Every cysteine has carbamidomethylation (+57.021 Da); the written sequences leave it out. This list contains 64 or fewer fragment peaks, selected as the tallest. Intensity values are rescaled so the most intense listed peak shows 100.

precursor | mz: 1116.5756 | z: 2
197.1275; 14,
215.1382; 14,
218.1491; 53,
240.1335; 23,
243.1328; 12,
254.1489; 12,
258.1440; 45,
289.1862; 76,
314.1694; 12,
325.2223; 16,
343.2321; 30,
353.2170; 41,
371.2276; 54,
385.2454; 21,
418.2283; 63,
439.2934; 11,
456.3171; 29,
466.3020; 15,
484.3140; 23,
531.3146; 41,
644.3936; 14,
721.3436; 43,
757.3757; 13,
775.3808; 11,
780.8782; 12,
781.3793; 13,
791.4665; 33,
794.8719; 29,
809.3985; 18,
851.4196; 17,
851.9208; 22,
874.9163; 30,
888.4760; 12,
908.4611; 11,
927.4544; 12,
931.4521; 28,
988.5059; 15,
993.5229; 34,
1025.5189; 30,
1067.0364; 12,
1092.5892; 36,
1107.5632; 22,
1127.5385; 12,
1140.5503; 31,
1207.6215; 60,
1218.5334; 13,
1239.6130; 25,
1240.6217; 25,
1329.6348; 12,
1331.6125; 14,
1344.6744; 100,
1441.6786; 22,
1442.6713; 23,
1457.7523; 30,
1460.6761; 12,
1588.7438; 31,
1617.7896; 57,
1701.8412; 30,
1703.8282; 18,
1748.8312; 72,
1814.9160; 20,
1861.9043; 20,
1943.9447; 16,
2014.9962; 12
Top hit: VGTLIMCLHDVSDFLLEAAK
Conf.: confident
Chemical formula: C99H162N24O30S2 | Calculated mass: 2231.1330 Da | Precursor mass error: +1.6 ppm | Explained intensity: 89% | Protein match: Ceramide synthase 5 (CERS5, Q8N5B7) | Protein positions: 239-258 | Organism: Homo sapiens | Observed mass: 2231.137 Da
Peak identities: internal-TL-H2O (197.1275) | internal-TL (215.1382) | y2 (218.1491) | b3-H2O (240.1335) | internal-LE (243.1328) | b3 (258.1440) | y3 (289.1862) | internal-LEA (314.1694) | a4 (343.2321) | b4-H2O (353.2170) | b4 (371.2276) | internal-GTLI (385.2454) | y4 (418.2283) | a5 (456.3171) | b5-H2O (466.3020) | b5 (484.3140) | y5 (531.3146) | y6 (644.3936) | b13²⁺ (721.3436) | b7-H2O (757.3757) | b7 (775.3808) | y7 (791.4665) | b14²⁺ (794.8719) | y14²⁺ (809.3985) | b15²⁺ (851.4196) | b15²⁺ M+1 (851.9208) | y15²⁺ (874.9163) | b8 (888.4760) | y16²⁺ (931.4521) | y9 (993.5229) | b9 (1025.5189) | y19²⁺ (1067.0364) | y10 (1092.5892) | prec-H2O²⁺ (1107.5632) | b10 (1140.5503) | y11 (1207.6215) | b11 (1239.6130) | b11 M+1 (1240.6217) | y12 (1344.6744) | b13 (1441.6786) | b13 M+1 (1442.6713) | y13 (1457.7523) | b14 (1588.7438) | y14 (1617.7896) | b15 (1701.8412) | y15 (1748.8312) | b16 (1814.9160) | y16 (1861.9043) | b17 (1943.9447) | b18 (2014.9962)

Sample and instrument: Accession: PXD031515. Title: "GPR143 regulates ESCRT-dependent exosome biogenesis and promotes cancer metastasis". The sample was obtained from Homo sapiens. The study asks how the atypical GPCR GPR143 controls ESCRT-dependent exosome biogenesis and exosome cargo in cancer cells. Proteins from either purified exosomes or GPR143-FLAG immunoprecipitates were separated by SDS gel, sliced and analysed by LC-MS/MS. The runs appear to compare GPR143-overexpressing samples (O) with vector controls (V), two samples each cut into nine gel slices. The peptides were measured on Q Exactive.